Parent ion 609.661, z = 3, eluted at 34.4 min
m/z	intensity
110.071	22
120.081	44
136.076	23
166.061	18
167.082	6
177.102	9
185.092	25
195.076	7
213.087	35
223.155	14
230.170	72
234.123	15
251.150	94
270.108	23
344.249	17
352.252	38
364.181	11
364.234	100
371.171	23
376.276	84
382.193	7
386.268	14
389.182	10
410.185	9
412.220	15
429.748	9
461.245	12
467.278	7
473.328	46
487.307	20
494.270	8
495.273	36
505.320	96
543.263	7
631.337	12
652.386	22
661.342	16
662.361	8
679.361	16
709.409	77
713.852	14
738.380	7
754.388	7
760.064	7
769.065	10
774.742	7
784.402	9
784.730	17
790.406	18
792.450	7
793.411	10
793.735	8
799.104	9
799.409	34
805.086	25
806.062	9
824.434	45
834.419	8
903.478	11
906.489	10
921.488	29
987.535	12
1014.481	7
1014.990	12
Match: IHIMPSLNPDGFEK(+229.16)
Reliability: 0.99
Other candidates: n/a
Modifications: a TMT 6/10/11-plex tag on K14 | Formula: C80[13C]4H132N19[15N]O23S | Theoretical neutral mass: 1825.9599 Da | Cleavages seen: 11 of 13 | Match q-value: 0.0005 | From protein: Carboxypeptidase E (CPE, P16870) | Position in protein: 151-164 | Protein's organism: Homo sapiens | Precursor neutral mass: 1825.961 Da
Peak annotations: 110.071 imm. H; 120.081 imm. F; 167.082 PS-H2O internal; 185.092 PS internal; 213.087 PD internal; 223.155 a2; 230.170 tag ion; 251.150 b2; 270.108 PDG internal; 364.234 b3; 376.276 y1; 382.193 HIM internal; 412.220 PSLN internal; 461.245 y6++; 467.278 a4; 487.307 y2-H2O; 495.273 b4; 505.320 y2; 652.386 y3; 661.342 b6-H2O; 679.361 b6; 709.409 y4; 792.450 b7; 824.434 y5; 903.478 y6-H2O; 906.489 b8; 921.488 y6

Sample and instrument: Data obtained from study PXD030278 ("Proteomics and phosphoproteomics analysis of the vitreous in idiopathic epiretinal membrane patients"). Material from Homo sapiens was analysed. The sample: material: vitreous humor. enzyme=trypsin. How were the spectra acquired? On Orbitrap Exploris 480, using HCD.